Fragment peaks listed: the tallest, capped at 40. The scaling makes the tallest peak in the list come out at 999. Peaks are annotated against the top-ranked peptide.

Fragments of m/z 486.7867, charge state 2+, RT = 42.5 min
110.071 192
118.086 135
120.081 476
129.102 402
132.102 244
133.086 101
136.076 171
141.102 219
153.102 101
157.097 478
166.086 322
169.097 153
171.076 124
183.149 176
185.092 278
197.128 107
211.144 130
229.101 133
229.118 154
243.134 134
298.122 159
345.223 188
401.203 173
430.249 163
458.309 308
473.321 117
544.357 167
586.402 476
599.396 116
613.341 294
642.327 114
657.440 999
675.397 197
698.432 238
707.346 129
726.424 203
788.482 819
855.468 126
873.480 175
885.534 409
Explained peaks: y(1)+ at 132.10 | y(3)+ at 345.22 | y(4)+ at 458.31 | y(5)+ at 586.40 | y(6)+ at 657.44 | y(7)+ at 788.48 | y(8)+ at 885.53 | b(2)+ at 185.09 | b(3)-H2O+ at 298.12 | a(2)+ at 157.10 | internal PM at 229.10
Best candidate: SPMAKLGRL - 99%
Monoisotopic mass: 971.5586 Da | Share of listed intensity explained: 46% | Cleavages seen: 7 of 8 | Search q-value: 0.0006 | Protein: Lysosomal acid lipase/cholesteryl ester hydrolase (LIPA, P38571) | Protein's organism: Homo sapiens | Order not fixed by the main ion series: G7-R8

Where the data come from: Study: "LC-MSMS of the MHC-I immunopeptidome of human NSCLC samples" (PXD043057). The sample was prepared from Homo sapiens. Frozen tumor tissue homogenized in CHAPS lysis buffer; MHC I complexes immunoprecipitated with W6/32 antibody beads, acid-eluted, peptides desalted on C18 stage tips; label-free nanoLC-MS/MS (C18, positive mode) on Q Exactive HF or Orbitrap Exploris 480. The experiment did not involve protease digestion of the sample.